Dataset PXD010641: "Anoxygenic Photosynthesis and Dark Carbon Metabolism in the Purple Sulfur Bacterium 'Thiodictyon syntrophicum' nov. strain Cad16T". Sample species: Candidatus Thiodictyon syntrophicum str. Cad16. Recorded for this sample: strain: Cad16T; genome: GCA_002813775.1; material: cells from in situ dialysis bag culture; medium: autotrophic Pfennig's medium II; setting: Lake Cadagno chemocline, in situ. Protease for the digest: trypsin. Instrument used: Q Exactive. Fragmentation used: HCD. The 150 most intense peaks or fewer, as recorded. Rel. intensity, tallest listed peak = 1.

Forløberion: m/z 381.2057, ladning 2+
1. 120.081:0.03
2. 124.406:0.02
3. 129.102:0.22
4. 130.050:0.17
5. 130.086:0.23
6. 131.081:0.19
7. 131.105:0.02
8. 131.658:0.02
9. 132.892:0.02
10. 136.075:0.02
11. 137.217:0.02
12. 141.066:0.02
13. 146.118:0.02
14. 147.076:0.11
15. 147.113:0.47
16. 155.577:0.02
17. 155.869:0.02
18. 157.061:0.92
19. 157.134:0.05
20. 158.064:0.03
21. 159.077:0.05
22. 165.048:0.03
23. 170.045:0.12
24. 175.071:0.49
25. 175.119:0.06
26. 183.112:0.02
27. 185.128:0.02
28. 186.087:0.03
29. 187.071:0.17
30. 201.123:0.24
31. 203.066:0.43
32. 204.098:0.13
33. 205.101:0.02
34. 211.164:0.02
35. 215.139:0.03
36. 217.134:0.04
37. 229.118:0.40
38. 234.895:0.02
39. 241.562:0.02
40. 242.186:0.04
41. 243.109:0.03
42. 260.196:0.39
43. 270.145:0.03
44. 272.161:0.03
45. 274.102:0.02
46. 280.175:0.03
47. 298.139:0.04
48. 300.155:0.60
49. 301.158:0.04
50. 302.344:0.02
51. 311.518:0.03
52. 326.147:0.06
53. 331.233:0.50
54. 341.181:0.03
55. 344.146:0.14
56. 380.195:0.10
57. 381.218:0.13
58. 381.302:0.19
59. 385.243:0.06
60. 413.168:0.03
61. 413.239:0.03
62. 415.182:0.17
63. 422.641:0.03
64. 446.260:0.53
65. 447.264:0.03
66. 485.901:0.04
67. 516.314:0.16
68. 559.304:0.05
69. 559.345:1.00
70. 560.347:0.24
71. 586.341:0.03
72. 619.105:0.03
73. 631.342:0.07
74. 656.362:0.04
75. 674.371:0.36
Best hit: SDLDALK
Match probability: 99%
Mods: none; Chemical formula: C32H56N8O13; Monoisotopic mass: 760.3967 Da; Precursor error: +0.2 ppm; Cleavages seen: 6 of 6; From protein: Uncharacterized protein (THSYN_00070, A0A2K8U1Q4); Protein's organism: Candidatus Thiodictyon; Observed mass: 760.397 Da; Order not shown by the fragments: none
Fragment assignments:
y1-H2O 129.10
y1-NH3 130.09
y1 147.11
int AL-CO 157.13
int DA-CO 159.08
a2 175.07
int AL 185.13
int DA 187.07
int DL-CO 201.12
b2 203.07
int DL 229.12
y2-H2O 242.19
y2 260.20
y5++ 280.18
b3-H2O 298.14
int LDA 300.16
int LDA 13C 301.16
y3 331.23
int DLD 344.15
b4-H2O 413.17
int LDAL 413.24
int DLDA 415.18
y4 446.26
y4 13C 447.26
y5 559.35
y5 13C 560.35
y6-H2O 656.36
y6 674.37